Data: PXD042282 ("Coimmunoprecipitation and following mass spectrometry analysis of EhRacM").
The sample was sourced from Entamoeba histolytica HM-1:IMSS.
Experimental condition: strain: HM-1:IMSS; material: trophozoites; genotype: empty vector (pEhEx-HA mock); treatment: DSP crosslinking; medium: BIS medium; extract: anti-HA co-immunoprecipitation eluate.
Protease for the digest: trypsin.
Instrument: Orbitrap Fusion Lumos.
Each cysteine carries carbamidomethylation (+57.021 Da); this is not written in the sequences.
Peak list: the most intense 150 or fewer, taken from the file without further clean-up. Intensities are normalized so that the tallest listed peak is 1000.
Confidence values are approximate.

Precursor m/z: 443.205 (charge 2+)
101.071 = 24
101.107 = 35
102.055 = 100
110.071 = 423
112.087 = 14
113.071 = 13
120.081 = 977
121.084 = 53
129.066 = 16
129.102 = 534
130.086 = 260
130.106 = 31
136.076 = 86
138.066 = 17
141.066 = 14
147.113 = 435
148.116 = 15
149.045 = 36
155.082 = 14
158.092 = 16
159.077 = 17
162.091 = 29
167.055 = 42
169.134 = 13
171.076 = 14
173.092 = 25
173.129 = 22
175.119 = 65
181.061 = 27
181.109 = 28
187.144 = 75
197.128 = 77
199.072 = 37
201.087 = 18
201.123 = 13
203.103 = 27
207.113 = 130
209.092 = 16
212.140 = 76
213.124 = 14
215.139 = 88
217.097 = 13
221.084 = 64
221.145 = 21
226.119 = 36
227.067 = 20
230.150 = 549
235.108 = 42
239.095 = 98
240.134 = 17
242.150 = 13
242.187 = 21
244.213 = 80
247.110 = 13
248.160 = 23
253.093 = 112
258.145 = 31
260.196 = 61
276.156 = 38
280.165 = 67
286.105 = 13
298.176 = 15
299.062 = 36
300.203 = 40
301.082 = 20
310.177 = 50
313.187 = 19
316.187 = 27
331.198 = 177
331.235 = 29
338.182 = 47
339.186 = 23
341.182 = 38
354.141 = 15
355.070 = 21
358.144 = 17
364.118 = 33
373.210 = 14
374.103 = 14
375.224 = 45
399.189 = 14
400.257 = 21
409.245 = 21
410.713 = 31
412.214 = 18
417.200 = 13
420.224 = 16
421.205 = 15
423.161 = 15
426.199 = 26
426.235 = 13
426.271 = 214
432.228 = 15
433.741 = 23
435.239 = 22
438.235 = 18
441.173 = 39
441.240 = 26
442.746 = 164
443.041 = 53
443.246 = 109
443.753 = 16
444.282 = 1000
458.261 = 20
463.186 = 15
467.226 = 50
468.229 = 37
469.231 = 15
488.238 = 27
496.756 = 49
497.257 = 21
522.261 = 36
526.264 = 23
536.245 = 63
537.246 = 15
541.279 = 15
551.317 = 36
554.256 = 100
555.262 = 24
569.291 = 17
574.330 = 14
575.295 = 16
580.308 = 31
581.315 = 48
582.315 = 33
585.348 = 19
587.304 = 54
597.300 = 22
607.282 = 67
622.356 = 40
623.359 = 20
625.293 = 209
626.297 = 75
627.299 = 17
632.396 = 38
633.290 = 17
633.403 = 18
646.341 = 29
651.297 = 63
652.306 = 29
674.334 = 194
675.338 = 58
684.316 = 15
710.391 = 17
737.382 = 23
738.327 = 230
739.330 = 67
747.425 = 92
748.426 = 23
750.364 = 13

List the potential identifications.
FSEM[Oxidation]VEK
Estimated confidence: 99%
Other candidates: none in contention

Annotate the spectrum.
120.081 [immonium F]; 129.102 [y1-H2O]; 147.113 [y1]; 130.086 [y1-NH3]; 738.327 [y6]; 674.334 [y6-CH4SO]; 207.113 [a2]; 102.055 [immonium E]; 739.330 [y6 isotope]; 651.297 [y5]; 675.338 [y6-CH4SO isotope]; 587.304 [y5-CH4SO]; 121.084 [immonium F isotope]; 375.224 [y3]; 235.108 [b2]; 276.156 [y2]; 522.261 [y4]; 101.107 [immonium K]; 364.118 [internal-SEM[Oxidation]]; 130.106 [y1-H2O isotope]; 258.145 [y2-H2O]; 652.306 [y5 isotope]; 458.261 [y4-CH4SO]; 633.290 [y5-H2O]; 463.186 [internal-SEM[Oxidation]V]; 148.116 [y1 isotope]; 217.097 [b2-H2O]
Apparently also in the isolation window: HDTSLALK (2+), giving 253.093 [b2]; 260.196 [y2]; 331.235 [y3]; 354.141 [b3]; 441.173 [b4]; 554.256 [b5]; 625.293 [b6]; 632.396 [y6]; 747.425 [y7]